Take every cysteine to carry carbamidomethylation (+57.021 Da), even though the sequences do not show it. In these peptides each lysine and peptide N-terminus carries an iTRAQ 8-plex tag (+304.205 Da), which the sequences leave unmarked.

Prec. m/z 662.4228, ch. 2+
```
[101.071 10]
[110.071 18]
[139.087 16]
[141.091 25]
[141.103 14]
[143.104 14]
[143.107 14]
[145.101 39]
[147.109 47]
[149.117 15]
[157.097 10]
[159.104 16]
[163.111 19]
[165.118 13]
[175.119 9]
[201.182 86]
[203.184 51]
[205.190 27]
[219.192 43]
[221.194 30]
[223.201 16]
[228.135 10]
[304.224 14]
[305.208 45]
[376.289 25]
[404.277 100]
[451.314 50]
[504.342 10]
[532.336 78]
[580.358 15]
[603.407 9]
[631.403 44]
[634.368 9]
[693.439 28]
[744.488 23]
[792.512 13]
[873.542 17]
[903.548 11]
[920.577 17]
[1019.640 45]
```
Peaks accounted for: {"y1": 451.314, "y2": 580.358, "y3": 693.439, "y6": 920.577, "b1": 404.277, "b4": 631.403, "b5": 744.488, "y6-NH3": 903.548, "a1": 376.289, "a4": 603.407, "internal-IGG": 228.135, "whole tag": 305.208}
What it could be:
  VIGGLEK 90%
Theoretical neutral mass: 1322.8383 Da
Mass error: -5.5 ppm
Matched intensity: 34%
Bond coverage: 4 of 6
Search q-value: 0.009
Stretches of unproven order: I2-G4

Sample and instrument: The specimen is from Capra hircus. The sample: strain: Anhui white goat; material: ovary; itraq mix: prepubertal and pubertal ovaries. The peptides result from digestion with trypsin. The instrument in this experiment was Q Exactive HF.